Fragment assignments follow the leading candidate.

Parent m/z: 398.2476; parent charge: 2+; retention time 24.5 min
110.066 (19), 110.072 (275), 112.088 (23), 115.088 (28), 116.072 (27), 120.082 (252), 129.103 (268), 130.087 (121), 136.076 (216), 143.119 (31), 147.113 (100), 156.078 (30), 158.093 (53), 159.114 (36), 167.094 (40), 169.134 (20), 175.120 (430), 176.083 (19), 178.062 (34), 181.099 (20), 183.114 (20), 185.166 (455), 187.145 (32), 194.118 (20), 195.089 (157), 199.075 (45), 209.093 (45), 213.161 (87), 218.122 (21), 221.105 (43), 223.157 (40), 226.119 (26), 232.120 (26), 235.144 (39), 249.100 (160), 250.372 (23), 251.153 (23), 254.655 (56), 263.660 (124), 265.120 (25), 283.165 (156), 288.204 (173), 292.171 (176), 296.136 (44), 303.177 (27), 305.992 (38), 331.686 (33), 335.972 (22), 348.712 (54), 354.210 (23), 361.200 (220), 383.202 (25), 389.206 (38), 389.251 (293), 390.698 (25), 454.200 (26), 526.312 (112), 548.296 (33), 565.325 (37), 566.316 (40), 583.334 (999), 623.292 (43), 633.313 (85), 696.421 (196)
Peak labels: y1 +R 175.120, y2 +L 288.204, y3 +T 389.251, y4 +H 526.312, y4^2 263.660, y5 +G 583.334, y5^2 292.171, y6 +L 696.421, y6^2 348.712, b2 +VL 213.161, y1-NH3 158.093, y4-H2O^2 254.655, y5-H2O 565.325, y5-H2O^2 283.165, a2 185.166, int GH-CO 167.094, int GH 195.089, int GHT 296.136, imm(H) 110.072, imm(R-NH3) 112.088
Match: VLGHTLR (almost certain, 99%)
Molecular formula: C35H62N12O9
Calculated monoisotopic mass: 794.4763 Da
Error: +5.5 ppm
Neutral mass: 794.481 Da
Residues whose order the peaks leave open: none

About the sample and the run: The sample comes from Homo sapiens. Enzymatic digestion was performed using trypsin. Fragmentation | HCD.